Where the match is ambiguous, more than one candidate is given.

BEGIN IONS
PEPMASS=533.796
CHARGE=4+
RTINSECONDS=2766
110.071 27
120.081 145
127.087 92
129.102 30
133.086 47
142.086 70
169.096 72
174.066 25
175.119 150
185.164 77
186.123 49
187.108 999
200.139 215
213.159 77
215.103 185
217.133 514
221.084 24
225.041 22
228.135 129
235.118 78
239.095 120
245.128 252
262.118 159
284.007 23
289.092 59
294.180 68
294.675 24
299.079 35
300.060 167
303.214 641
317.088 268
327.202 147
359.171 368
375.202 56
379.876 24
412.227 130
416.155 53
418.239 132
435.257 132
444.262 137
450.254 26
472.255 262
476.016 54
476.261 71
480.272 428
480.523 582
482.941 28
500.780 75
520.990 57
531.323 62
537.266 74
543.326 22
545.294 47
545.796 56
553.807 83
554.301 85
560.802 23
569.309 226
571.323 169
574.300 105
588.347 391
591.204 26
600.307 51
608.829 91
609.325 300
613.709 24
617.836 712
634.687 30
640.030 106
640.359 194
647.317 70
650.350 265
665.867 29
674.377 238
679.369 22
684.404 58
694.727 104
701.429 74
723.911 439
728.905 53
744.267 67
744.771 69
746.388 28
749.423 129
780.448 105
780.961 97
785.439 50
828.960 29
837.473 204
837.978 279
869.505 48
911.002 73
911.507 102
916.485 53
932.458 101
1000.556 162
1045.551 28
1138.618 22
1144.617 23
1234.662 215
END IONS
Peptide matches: {"N[Deamidated]VPFNIVLPHGNQLGIDKR": "98%"}
Modifications: deamidation on N1; Molecular formula: C96H154N28O27; Bonds covered: 15 of 18; Neutral mass: 2131.155 Da
Marked peaks:
110.071 immonium H
120.081 immonium F
175.119 y_1
185.164 int. IV-CO
187.108 a_2
200.139 int. NI-CO
213.159 int. IV
215.103 b_2
217.133 int. PF-CO
228.135 int. NI
235.118 int. PH
245.128 int. PF
262.118 int. FN
294.675 y_5^2
303.214 y_2
327.202 int. NIV
359.171 int. PFN
375.202 int. FNI
379.876 y_10^3
412.227 y_11^3
418.239 y_3
472.255 int. PFNI
480.272 y_17^4
480.523 y_17^4 13C
482.941 y_13^3
500.780 y_9^2
531.323 y_4
560.802 y_10-NH3^2
569.309 y_10^2
571.323 y_5-NH3
588.347 y_5
608.829 y_11-H2O^2
609.325 y_11-NH3^2
617.836 y_11^2
640.030 y_17^3
640.359 y_17^3 13C
665.867 y_12-NH3^2
674.377 y_12^2
684.404 y_6-NH3
701.429 y_6
723.911 y_13^2
780.448 y_14^2
828.960 y_15-NH3^2
837.473 y_15^2
837.978 y_15^2 13C
911.002 y_16^2
911.507 y_16^2 13C
1000.556 y_9
1234.662 y_11

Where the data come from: The biological material was derived from Homo sapiens. Enzyme: trypsin. For these spectra the fragmentation method was HCD.